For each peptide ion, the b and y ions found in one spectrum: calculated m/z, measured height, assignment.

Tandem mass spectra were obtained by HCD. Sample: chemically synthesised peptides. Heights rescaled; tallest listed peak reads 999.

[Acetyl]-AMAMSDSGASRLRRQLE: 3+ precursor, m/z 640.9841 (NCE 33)
(148.060, 80) [y1] (245.095, 829) [b2] (316.133, 609) [b3] (447.173, 30) [b4]
(485.799, 30) [y7(2+)] (545.304, 70) [y4] (593.344, 60) [y10(2+)] (636.860, 679) [y11(2+)]
(694.374, 200) [y12(2+)] (737.890, 899) [y13(2+)] (803.410, 999) [y14(2+)] (830.904, 380) [b15(2+)]
(838.928, 959) [y15(2+)] (887.446, 40) [b16(2+)] (904.449, 180) [y16(2+)]

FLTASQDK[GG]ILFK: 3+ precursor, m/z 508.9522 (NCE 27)
(147.113, 180) [y1] (261.160, 340) [b2] (294.181, 320) [y2] (362.207, 40) [b3]
(381.747, 20) [y5(2+)] (407.265, 210) [y3] (433.245, 10) [b4] (439.261, 20) [y6(2+)]
(503.290, 150) [y7(2+)] (520.277, 50) [b5] (520.349, 120) [y4] (546.806, 460) [y8(2+)]
(582.325, 200) [y9(2+)] (632.848, 999) [y10(2+)] (689.390, 210) [y11(2+)] (762.487, 100) [y5]
(877.514, 220) [y6] (1005.573, 70) [y7] (1092.605, 190) [y8] (1118.584, 50) [b9]
(1163.642, 40) [y9]

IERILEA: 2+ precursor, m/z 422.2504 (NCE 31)
(219.098, 70) [y2] (243.134, 290) [b2] (256.663, 100) [b4(2+)] (399.235, 719) [b3]
(512.319, 899) [b4] (601.367, 350) [y5] (625.403, 999) [b5] (730.409, 609) [y6]
(754.446, 599) [b6]

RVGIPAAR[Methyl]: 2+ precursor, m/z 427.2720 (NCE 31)
(189.135, 999) [y1] (214.634, 40) [y4(2+)] (256.177, 20) [b2] (260.172, 30) [y2]
(262.171, 130) [b5(2+)] (297.690, 30) [b6(2+)] (313.198, 60) [b3] (331.209, 20) [y3]
(333.208, 10) [b7(2+)] (426.282, 400) [b4] (428.262, 579) [y4] (541.346, 80) [y5]
(594.372, 460) [b6] (598.367, 649) [y6] (665.409, 639) [b7] (697.436, 589) [y7]

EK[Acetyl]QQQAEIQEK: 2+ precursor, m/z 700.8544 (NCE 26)
(147.113, 160) [y1] (276.155, 460) [y2] (300.155, 509) [b2] (404.214, 759) [y3]
(423.222, 10) [y7(2+)] (428.214, 190) [b3] (487.251, 20) [y8(2+)] (517.298, 619) [y4]
(551.280, 190) [y9(2+)] (556.273, 70) [b4] (636.333, 140) [y10(2+)] (646.341, 579) [y5]
(684.331, 90) [b5] (717.378, 999) [y6] (755.368, 100) [b6] (845.436, 679) [y7]
(884.411, 130) [b7] (973.495, 729) [y8] (997.495, 110) [b8] (1101.553, 889) [y9]
(1125.553, 80) [b9] (1254.596, 30) [b10]

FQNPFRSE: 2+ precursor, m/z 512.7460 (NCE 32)
(148.060, 10) [y1] (235.092, 20) [y2] (276.134, 320) [b2] (318.161, 70) [y5(2+)]
(390.177, 60) [b3] (391.194, 60) [y3] (538.262, 50) [y4] (635.315, 779) [y5]
(749.358, 999) [y6] (877.432, 60) [b7]

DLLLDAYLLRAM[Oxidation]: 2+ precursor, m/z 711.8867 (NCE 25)
(166.053, 90) [y1] (229.118, 719) [b2] (237.090, 220) [y2] (342.202, 999) [b3]
(393.191, 480) [y3] (455.286, 160) [b4] (506.276, 360) [y4] (570.313, 90) [b5]
(597.831, 80) [y10(2+)] (619.360, 420) [y5] (641.350, 190) [b6] (782.423, 490) [y6]
(804.414, 140) [b7] (853.460, 350) [y7] (917.498, 140) [b8] (968.487, 949) [y8]
(1030.582, 50) [b9] (1081.571, 629) [y9] (1186.683, 190) [b10] (1194.655, 100) [y10]
(1257.720, 60) [b11]

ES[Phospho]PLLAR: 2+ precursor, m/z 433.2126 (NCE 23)
(175.119, 190) [y1] (246.156, 999) [y2] (285.192, 430) [y5(2+)] (297.048, 200) [b2]
(359.240, 959) [y3] (472.324, 260) [y4] (507.185, 10) [b4] (569.377, 500) [y5]
(736.375, 10) [y6]